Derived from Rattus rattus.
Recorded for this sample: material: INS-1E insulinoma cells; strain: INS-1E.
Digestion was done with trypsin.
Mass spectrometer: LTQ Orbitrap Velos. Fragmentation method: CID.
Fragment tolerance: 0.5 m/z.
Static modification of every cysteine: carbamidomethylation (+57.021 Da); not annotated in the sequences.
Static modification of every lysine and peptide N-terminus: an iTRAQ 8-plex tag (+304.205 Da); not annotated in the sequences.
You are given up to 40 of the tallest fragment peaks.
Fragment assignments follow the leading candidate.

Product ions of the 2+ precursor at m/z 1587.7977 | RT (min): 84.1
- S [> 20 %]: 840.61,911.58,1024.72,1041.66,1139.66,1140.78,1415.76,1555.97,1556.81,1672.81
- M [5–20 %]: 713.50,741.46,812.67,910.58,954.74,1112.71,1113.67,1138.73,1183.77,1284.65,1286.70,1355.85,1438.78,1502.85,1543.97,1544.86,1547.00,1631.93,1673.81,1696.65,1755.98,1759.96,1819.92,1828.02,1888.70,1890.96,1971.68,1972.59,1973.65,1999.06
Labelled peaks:
- 954.74: y6
- 1041.66: y7
- 1112.71: y8
- 1183.77: y9
- 1284.65: y10
- 1355.85: y11
- 1502.85: y12
- 1631.93: y13
- 1759.96: y14
- 741.46: b3
- 840.61: b4
- 911.58: b5
- 1024.72: b6
- 1139.66: b7
- 1286.70: b8
- 1415.76: b9
- 1543.97: b10
- 1672.81: b11
- 1819.92: b12
- 1890.96: b13
- 713.50: a3
- 812.67: a4
- 1113.67: y8 iso1
- 1140.78: b7 iso1
- 1544.86: b10 iso1
- 1673.81: b11 iso1
Candidate: LCYVALDFEQEM(+15.99)ATAASSSSLEK
Est. probability: 99%
Chemical formula: C123[13C]14H220N32[15N]2O47S2; Theoretical neutral mass: 3173.5722 Da; Matched intensity: 65%; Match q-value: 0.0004